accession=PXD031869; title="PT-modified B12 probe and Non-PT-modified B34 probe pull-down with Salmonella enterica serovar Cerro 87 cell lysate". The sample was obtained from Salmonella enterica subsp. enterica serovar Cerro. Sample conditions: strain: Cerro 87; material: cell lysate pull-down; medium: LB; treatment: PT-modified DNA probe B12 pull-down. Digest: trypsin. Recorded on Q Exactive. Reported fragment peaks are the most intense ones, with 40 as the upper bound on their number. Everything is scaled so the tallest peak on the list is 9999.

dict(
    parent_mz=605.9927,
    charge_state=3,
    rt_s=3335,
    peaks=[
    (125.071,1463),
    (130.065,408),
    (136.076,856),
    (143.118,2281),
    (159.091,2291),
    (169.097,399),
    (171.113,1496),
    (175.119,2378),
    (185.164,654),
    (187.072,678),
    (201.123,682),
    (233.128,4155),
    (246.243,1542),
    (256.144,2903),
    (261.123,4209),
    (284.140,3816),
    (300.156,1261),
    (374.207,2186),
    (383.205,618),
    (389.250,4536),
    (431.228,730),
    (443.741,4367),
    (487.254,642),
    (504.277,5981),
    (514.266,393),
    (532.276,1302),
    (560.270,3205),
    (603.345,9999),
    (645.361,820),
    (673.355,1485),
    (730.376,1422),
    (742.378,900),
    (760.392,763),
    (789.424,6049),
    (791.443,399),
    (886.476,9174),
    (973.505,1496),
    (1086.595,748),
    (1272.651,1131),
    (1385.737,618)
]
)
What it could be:
#1 VAPYLGELSPWVDTLR (0.99)
PTMs: none
Theoretical neutral mass: 1814.9567 Da
Matched intensity: 90%
Fragment annotation: 175.119 y1, 389.250 y3, 504.277 y4, 603.345 y5, 789.424 y6, 886.476 y7, 443.741 y7++, 973.505 y8, 487.254 y8++, 1086.595 y9, 1272.651 y11, 1385.737 y12, 171.113 b2, 431.228 b4, 730.376 b7, 143.118 a2, 169.097 internal-AP, 187.072 internal-GE, 201.123 internal-LS, 233.128 internal-PY-CO, 256.144 internal-PW-CO, 261.123 internal-PY, 284.140 internal-PW, 300.156 internal-LGE, 374.207 internal-PYL, 383.205 internal-PWV, 560.270 internal-PYLGE, 673.355 internal-PYLGEL, 136.076 Y immonium, 159.091 W immonium